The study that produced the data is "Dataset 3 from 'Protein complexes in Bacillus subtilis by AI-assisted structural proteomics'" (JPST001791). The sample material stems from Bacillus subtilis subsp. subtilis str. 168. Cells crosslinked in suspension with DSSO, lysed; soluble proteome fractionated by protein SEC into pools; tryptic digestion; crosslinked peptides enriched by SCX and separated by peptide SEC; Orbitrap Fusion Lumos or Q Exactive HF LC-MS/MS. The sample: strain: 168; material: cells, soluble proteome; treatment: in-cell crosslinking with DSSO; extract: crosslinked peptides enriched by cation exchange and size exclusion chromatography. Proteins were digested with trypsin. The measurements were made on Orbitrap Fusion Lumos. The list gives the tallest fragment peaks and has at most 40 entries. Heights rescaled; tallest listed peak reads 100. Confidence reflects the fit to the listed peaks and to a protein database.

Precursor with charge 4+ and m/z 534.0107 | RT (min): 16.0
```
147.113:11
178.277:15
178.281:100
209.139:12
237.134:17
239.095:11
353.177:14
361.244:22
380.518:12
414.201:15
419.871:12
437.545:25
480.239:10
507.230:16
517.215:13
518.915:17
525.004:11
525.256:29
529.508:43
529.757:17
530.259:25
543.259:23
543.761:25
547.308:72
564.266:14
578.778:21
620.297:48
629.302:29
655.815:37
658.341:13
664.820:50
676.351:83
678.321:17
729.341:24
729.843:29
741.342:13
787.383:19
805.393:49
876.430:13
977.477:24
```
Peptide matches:
  HVVM(+15.99)EKPM(+15.99)TATAEEGETLK [0.99]
Formula: C89H149N23O33S2 | Error: +0.3 ppm | Matched intensity: 67% | From protein: scyllo-inositol 2-dehydrogenase (NADP(+)) IolW (iolW, O32223) | Protein's organism: Bacillus subtilis | Precursor neutral mass: 2132.014 Da
Fragment ions: 147.11 = y(1), 209.14 = a(2), 237.13 = b(2), 361.24 = y(3), 419.87 = b(11)^3, 480.24 = y(9)-H2O^2, 529.51 = parent-H2O^4, 529.76 = parent-NH3^4, 543.26 = b(9)^2, 543.76 = b(9)^2 iso1, 547.31 = y(5), 578.78 = b(10)^2, 620.30 = b(11)-H2O^2, 629.30 = b(11)^2, 655.82 = b(12)-H2O^2, 658.34 = y(6)-H2O, 664.82 = b(12)^2, 676.35 = y(6), 729.34 = b(13)^2, 729.84 = b(13)^2 iso1, 787.38 = y(7)-H2O, 805.39 = y(7), 876.43 = y(8), 977.48 = y(9)